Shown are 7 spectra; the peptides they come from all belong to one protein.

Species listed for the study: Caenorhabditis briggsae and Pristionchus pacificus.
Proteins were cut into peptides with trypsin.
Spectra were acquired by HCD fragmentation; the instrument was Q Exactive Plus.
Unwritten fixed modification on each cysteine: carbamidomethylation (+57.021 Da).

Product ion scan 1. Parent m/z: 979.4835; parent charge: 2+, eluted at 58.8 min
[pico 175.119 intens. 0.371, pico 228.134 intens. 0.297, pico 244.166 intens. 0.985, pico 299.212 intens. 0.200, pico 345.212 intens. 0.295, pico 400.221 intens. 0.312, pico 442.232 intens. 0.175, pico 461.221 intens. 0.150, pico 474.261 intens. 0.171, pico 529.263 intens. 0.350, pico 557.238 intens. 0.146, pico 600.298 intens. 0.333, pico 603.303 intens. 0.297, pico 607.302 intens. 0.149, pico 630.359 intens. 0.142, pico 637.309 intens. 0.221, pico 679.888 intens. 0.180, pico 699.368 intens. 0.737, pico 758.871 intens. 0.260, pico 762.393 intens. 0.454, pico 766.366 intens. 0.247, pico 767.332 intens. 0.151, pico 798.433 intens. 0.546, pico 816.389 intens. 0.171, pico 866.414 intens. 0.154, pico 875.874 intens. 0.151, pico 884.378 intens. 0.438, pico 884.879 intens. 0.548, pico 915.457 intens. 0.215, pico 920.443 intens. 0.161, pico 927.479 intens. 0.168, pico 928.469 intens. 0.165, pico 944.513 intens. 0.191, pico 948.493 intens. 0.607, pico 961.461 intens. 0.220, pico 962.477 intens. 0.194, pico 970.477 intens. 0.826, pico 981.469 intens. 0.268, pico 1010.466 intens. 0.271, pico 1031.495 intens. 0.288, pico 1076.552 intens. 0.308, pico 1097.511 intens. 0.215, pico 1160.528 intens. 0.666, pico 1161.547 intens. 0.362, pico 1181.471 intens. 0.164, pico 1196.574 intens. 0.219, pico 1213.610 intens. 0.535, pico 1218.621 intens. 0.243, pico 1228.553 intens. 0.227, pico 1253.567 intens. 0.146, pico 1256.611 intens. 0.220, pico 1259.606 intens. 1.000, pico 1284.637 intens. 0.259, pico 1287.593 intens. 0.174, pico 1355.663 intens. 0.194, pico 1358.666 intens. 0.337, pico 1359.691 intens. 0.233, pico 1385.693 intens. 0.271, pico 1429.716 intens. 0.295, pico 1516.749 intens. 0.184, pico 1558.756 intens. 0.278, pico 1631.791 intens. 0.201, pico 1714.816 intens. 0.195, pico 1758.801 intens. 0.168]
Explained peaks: 244.166 is y2; 345.212 is y3; 474.261 is y4; 603.303 is y5; 1031.495 is y9; 1160.528 is y10; 1259.606 is y11; 1358.666 is y12; 1429.716 is y13; 1558.756 is y14; 1758.801 is y16; 400.221 is b4; 529.263 is b5; 600.298 is b6; 699.368 is b7; 798.433 is b8; 927.479 is b9; 1256.611 is b12; 1355.663 is b13; 1714.816 is b16; 970.477 is precursor-H2O^2
Peptide matches:
1. KAAEEAVVEEEAVEETPK	confident

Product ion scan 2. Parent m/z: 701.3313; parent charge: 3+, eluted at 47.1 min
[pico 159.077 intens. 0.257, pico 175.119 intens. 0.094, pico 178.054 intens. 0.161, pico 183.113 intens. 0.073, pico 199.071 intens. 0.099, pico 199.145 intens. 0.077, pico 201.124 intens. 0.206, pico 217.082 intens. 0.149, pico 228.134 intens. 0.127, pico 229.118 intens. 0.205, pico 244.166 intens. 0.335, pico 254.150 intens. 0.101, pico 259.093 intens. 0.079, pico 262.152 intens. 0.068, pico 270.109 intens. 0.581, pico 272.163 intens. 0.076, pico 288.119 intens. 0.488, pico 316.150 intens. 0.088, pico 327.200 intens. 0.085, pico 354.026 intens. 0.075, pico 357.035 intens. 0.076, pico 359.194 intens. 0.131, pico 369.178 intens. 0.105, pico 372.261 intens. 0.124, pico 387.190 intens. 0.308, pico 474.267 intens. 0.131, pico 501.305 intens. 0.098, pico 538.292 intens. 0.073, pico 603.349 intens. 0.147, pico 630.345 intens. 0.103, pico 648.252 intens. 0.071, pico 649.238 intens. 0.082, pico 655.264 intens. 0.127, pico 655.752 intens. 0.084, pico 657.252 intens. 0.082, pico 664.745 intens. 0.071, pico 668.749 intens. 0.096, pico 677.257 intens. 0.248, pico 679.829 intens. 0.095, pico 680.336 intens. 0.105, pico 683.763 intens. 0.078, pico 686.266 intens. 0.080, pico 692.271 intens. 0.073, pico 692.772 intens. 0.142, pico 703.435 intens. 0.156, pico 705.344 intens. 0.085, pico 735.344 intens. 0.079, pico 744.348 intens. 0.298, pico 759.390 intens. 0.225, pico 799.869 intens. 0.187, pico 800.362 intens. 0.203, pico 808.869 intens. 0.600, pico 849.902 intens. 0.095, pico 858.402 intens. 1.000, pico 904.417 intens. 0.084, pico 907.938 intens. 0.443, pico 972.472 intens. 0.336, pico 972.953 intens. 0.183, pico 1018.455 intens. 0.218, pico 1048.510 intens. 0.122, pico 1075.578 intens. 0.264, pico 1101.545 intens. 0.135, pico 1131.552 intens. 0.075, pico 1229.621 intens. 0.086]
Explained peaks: 244.166 is y2; 372.261 is y3; 501.305 is y4; 630.345 is y5; 759.390 is y6; 1101.545 is y9; 679.829 is y11^2; 808.869 is y13^2; 858.402 is y14^2; 907.938 is y15^2; 159.077 is b2; 288.119 is b3; 387.190 is b4; 744.348 is b7; 735.344 is y12-H2O^2; 799.869 is y13-H2O^2; 800.362 is y13-NH3^2; 270.109 is b3-H2O; 369.178 is b4-H2O; 359.194 is a4; 199.071 is internal SE-H2O; 199.145 is internal VV; 201.124 is internal EV-CO; 217.082 is internal SE; 229.118 is internal EV; 259.093 is internal EE; 316.150 is internal SEV; 680.336 is y11^2 M+1
Peptide matches:
1. ASEVVEEEQENVEEEKPK	confident

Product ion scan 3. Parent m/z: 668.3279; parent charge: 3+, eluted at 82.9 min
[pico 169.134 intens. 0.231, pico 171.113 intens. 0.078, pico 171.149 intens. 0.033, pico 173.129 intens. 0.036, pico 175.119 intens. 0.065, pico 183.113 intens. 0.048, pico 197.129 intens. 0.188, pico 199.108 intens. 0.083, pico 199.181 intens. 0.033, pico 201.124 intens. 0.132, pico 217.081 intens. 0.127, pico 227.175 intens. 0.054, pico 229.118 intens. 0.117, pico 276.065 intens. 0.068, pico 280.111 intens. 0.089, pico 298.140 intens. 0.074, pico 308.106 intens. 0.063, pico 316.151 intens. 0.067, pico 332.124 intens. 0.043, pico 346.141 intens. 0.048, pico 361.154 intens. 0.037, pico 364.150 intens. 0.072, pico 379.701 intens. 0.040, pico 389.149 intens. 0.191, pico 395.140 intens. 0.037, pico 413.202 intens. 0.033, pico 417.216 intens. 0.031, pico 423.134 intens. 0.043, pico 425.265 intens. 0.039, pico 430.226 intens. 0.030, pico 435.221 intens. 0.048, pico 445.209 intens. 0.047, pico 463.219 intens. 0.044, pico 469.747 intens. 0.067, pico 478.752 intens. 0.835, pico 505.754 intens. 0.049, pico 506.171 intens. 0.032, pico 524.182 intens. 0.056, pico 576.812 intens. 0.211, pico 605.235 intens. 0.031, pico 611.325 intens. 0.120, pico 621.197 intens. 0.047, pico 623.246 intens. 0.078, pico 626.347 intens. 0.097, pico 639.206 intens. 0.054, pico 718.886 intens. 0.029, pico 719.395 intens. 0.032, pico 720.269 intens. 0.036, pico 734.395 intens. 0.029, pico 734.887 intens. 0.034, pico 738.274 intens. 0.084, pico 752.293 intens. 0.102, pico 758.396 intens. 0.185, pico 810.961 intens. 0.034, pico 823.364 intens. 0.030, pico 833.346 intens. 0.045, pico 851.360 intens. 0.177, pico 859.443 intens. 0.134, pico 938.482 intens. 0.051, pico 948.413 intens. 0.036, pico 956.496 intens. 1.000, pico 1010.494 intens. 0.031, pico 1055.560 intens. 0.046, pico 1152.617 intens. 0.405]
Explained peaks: 175.119 is y1; 425.265 is y3; 611.325 is y5; 758.396 is y6; 379.701 is y6^2; 859.443 is y7; 430.226 is y7^2; 956.496 is y8; 478.752 is y8^2; 1055.560 is y9; 1152.617 is y10; 576.812 is y10^2; 626.347 is y11^2; 229.118 is b2; 389.149 is b3; 623.246 is b5; 752.293 is b6; 851.360 is b7; 948.413 is b8; 938.482 is y8-H2O; 469.747 is y8-H2O^2; 605.235 is b5-H2O; 833.346 is b7-H2O; 201.124 is a2; 361.154 is a3; 823.364 is a7; 169.134 is internal VP-CO; 171.113 is internal PT-CO; 197.129 is internal VP; 199.108 is internal PT; 217.081 is internal SE; 276.065 is internal DC; 280.111 is internal CF-CO; 298.140 is internal SEV-H2O; 308.106 is internal CF; 316.151 is internal SEV; 346.141 is internal FSE-H2O; 364.150 is internal FSE; 395.140 is internal CFS; 413.202 is internal SEVP; 423.134 is internal DCF; 463.219 is internal FSEV; 524.182 is internal CFSE
Peptide matches:
1. IDCFSEVPVPTFGEHLR	confident

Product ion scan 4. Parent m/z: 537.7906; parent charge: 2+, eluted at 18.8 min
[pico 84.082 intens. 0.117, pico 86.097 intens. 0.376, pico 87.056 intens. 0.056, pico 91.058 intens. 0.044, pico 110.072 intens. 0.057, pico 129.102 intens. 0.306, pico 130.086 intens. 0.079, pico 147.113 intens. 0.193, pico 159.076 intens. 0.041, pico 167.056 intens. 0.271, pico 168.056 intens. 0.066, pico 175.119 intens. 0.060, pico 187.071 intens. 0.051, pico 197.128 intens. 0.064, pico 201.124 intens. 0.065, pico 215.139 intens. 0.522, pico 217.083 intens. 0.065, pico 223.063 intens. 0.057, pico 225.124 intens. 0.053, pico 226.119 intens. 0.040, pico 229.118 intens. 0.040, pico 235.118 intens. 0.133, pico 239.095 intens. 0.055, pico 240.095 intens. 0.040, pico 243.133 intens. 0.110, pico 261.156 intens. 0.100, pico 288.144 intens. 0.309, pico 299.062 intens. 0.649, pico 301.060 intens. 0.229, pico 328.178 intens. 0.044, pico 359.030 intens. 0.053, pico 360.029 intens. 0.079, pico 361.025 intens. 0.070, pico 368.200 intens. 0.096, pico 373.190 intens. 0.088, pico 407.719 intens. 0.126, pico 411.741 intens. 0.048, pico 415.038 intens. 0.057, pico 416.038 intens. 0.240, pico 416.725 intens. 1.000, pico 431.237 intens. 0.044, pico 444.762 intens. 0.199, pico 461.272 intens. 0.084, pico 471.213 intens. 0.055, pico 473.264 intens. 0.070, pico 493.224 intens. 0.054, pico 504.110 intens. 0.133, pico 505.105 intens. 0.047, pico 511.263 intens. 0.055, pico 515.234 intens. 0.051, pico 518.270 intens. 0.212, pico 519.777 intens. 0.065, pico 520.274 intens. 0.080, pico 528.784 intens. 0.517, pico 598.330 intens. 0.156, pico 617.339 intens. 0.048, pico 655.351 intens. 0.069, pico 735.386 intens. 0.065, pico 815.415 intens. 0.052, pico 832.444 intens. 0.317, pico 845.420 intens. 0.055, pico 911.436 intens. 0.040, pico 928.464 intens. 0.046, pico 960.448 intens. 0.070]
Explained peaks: 147.113 is y1; 261.156 is y2; 461.272 is y4; 598.330 is y5; 735.386 is y6; 368.200 is y6^2; 832.444 is y7; 416.725 is y7^2; 473.264 is y8^2; 243.133 is b2; 407.719 is b7^2; 928.464 is b8; 129.102 is y1-H2O; 130.086 is y1-NH3; 815.415 is y7-NH3; 225.124 is b2-H2O; 911.436 is b8-NH3; 215.139 is a2; 528.784 is precursor-H2O^2; 201.124 is internal SL; 235.118 is internal PH; 84.082 is K-NH3 immonium; 86.097 is L/I immonium; 87.056 is N immonium; 110.072 is H immonium
Peptide matches:
1. ELPHHSLNK	confident

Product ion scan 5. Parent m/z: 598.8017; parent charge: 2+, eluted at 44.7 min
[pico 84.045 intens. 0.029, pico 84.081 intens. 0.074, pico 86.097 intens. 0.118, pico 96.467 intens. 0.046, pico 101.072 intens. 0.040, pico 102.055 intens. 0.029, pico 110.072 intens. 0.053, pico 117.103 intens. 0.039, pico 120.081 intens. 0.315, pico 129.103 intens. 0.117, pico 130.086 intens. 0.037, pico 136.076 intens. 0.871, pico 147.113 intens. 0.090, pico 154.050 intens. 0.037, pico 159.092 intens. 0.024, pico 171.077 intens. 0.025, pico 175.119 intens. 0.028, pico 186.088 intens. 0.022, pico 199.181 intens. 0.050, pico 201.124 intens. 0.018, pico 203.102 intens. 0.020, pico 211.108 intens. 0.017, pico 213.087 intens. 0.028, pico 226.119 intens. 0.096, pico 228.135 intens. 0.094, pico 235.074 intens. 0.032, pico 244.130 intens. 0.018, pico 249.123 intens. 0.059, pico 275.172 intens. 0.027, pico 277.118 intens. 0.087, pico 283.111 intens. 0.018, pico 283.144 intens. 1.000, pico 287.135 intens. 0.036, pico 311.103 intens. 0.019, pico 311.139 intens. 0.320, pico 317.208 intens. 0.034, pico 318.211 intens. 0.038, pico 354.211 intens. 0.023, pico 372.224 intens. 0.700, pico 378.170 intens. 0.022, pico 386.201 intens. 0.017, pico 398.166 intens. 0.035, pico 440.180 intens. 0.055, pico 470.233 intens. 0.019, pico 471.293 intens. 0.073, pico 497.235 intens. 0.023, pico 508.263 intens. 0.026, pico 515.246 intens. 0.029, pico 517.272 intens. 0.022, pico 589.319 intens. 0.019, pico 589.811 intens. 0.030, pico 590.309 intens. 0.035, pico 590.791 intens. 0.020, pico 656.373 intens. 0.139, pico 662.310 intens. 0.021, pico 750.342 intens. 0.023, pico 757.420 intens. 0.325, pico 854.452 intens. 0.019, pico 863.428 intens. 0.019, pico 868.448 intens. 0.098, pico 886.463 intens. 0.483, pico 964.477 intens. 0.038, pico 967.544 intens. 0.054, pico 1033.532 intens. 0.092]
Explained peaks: 147.113 is y1; 275.172 is y2; 372.224 is y3; 471.293 is y4; 656.373 is y6; 757.420 is y7; 886.463 is y8; 1033.532 is y9; 517.272 is y9^2; 311.139 is b2; 440.180 is b3; 129.103 is y1-H2O; 130.086 is y1-NH3; 354.211 is y3-H2O; 868.448 is y8-H2O; 508.263 is y9-H2O^2; 283.144 is a2; 186.088 is internal GQ; 226.119 is internal PQ; 228.135 is internal QV; 249.123 is internal FE-CO; 277.118 is internal FE; 287.135 is internal TGQ; 386.201 is internal TGQV; 84.045 is E-H2O immonium; 84.081 is K-NH3 immonium; 101.072 is Q immonium; 102.055 is E immonium; 120.081 is F immonium; 136.076 is Y immonium
Peptide matches:
1. YFETGQVPQK	confident

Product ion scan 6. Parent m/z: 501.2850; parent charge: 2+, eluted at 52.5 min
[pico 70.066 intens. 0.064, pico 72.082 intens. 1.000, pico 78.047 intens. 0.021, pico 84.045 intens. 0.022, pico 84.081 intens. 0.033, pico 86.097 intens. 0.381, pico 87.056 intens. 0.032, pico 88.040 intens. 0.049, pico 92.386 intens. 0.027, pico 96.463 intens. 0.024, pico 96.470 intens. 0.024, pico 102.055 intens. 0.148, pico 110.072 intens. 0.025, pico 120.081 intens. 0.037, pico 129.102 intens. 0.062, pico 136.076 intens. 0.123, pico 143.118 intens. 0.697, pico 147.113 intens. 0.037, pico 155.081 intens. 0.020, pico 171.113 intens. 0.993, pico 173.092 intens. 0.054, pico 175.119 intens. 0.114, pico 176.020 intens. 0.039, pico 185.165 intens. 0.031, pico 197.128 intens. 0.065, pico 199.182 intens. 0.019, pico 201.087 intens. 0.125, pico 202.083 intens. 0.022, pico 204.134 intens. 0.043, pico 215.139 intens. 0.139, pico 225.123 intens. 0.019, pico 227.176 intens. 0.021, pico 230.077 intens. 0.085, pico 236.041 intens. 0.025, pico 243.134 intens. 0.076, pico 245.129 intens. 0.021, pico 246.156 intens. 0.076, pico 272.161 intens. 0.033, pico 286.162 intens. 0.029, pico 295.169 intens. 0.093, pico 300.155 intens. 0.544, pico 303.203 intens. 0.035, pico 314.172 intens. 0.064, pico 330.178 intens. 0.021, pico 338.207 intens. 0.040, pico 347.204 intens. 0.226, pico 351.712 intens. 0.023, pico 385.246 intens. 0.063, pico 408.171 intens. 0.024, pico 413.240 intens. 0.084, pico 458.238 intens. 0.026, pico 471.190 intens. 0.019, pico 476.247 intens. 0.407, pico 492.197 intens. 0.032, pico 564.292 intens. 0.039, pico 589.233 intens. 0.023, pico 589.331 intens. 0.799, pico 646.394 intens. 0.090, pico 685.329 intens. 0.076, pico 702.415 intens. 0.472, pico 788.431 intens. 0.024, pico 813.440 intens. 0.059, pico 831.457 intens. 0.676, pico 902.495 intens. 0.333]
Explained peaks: 175.119 is y1; 246.156 is y2; 347.204 is y3; 476.247 is y4; 589.331 is y5; 295.169 is y5^2; 702.415 is y6; 351.712 is y6^2; 831.457 is y7; 902.495 is y8; 171.113 is b2; 300.155 is b3; 413.240 is b4; 330.178 is y3-NH3; 458.238 is y4-H2O; 286.162 is y5-H2O^2; 813.440 is y7-H2O; 143.118 is a2; 272.161 is a3; 385.246 is a4; 155.081 is internal TA-H2O; 173.092 is internal TA; 199.182 is internal IL-CO; 201.087 is internal AE; 215.139 is internal EI-CO; 225.123 is internal EI-H2O; 227.176 is internal IL; 243.134 is internal EI; 314.172 is internal AEI; 72.082 is V immonium; 84.045 is E-H2O immonium; 86.097 is L/I immonium; 102.055 is E immonium
Peptide matches:
1. VAEILETAR	confident

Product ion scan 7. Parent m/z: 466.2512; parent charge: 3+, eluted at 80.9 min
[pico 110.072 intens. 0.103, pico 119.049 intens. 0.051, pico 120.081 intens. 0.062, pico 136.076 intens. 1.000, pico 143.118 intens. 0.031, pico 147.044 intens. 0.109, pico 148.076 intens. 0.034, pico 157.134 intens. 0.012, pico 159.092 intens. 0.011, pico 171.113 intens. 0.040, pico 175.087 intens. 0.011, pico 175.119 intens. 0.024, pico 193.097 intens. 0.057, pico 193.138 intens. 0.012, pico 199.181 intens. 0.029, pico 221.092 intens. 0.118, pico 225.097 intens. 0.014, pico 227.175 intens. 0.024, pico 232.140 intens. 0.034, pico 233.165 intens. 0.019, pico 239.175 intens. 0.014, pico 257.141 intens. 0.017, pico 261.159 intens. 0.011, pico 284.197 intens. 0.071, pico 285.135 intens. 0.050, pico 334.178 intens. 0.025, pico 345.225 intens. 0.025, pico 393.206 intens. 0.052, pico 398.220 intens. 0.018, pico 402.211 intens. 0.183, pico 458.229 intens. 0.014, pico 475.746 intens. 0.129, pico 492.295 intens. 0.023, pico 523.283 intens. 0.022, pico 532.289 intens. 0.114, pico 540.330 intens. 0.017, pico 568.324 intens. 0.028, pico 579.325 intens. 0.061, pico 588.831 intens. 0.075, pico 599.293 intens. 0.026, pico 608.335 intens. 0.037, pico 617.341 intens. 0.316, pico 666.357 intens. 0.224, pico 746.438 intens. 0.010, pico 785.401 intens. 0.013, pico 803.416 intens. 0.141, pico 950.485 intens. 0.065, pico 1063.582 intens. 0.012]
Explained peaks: 175.119 is y1; 232.140 is y2; 345.225 is y3; 492.295 is y4; 579.325 is y5; 666.357 is y6; 803.416 is y7; 402.211 is y7^2; 950.485 is y8; 475.746 is y8^2; 532.289 is y9^2; 588.831 is y10^2; 617.341 is y11^2; 221.092 is b2; 334.178 is b3; 785.401 is y7-H2O; 393.206 is y7-H2O^2; 523.283 is y9-H2O^2; 608.335 is y11-H2O^2; 193.097 is a2; 143.118 is internal GL-CO; 171.113 is internal GL; 199.181 is internal LL-CO; 225.097 is internal HS; 227.175 is internal LL; 233.165 is internal LF-CO; 257.141 is internal FH-CO; 261.159 is internal LF; 284.197 is internal GLL; 285.135 is internal FH; 398.220 is internal LFH; 110.072 is H immonium; 120.081 is F immonium; 136.076 is Y immonium
Peptide matches:
1. YGLLFHSSFIGR	confident

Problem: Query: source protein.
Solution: Nucleolar protein 56 (WBGene00280392, A0A2A6C1I1, Pristionchus pacificus).

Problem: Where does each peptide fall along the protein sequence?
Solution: ELPHHSLNK (137-145), VAEILETAR (254-262), YGLLFHSSFIGR (361-372), IDCFSEVPVPTFGEHLR (395-411), YFETGQVPQK (420-429), KAAEEAVVEEEAVEETPK (461-478), ASEVVEEEQENVEEEKPK (484-501).

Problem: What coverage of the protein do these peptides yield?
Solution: Sequence coverage: 93/514 residues, 18%.